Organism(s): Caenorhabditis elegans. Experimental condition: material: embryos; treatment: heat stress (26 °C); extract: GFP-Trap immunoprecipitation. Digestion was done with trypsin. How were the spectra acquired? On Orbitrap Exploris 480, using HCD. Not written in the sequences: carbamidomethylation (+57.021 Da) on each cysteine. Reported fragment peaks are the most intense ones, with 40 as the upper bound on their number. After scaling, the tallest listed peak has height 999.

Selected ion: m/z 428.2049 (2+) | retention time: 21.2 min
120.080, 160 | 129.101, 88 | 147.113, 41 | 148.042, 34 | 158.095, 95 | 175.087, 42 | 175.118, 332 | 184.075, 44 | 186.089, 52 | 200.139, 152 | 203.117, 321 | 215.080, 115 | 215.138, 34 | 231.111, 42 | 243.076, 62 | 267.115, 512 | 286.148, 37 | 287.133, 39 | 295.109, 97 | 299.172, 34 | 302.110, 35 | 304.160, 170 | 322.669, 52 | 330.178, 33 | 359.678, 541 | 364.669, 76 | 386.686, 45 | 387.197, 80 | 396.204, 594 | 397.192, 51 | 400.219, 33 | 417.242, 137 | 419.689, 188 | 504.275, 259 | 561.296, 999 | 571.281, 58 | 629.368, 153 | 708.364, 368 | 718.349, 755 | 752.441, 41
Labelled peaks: y1 (175.118) | y2 (304.160) | y3 (417.242) | y4 (504.275) | y5 (561.296) | y6 (708.364) | b2 (295.109) | y2-H2O (286.148) | y2-NH3 (287.133) | y3-NH3 (400.219) | b2-CH4SO (231.111) | a2 (267.115) | p-CH4SO(2+) (396.204) | p-NH3(2+) (419.689) | imm F (120.080)
Sequence: M(ox)FGSLER
Confidence: 0.99
Formula: C36H58N10O12S | Error: -0.5 ppm | Intensity explained: 57% | Protein: Serine/threonine-protein phosphatase 4 regulatory subunit 1 (ppfr-1, G5ECH5) | Position in protein: 546-552 | Organism: Caenorhabditis elegans | Measured neutral mass: 854.395 Da